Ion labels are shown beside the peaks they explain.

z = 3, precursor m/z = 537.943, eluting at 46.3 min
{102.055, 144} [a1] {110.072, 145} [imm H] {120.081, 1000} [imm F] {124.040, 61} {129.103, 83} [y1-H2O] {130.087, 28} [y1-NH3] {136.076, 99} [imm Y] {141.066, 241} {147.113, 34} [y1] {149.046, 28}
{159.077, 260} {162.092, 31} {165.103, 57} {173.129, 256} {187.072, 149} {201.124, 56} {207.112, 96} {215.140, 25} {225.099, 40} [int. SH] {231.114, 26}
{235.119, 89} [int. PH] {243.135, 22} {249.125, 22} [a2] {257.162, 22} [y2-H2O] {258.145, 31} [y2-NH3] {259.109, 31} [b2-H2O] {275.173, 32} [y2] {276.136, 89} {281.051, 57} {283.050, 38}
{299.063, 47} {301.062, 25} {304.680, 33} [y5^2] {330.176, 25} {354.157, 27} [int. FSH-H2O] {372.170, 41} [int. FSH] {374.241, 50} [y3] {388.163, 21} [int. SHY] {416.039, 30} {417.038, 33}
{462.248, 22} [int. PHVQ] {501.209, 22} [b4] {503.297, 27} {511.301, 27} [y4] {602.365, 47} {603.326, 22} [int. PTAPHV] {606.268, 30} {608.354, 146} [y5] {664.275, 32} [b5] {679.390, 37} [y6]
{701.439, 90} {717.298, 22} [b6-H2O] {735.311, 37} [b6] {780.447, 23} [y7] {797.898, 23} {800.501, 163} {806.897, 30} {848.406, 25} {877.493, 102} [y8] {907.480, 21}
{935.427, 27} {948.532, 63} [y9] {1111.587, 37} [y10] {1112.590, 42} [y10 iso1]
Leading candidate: EFSHYAPTAPHVQK [90%]
Modified residues: none
Elemental formula: C74H106N20O21
Calculated monoisotopic mass: 1610.7841 Da
Bond coverage: 10 of 13
Source protein: Elongation factor G, mitochondrial (MEF1, P25039)
Protein positions: 735-748
Measured neutral mass: 1610.807 Da
Residues whose order the peaks leave open: E1-H4

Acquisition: Sample: Saccharomyces cerevisiae. Sample conditions: material: mitochondria; genotype: wild type; method: Orbitrap Exploris 480, DDA positive mode. The protein sample was treated with trypsin for digestion. Fragmentation mode: HCD.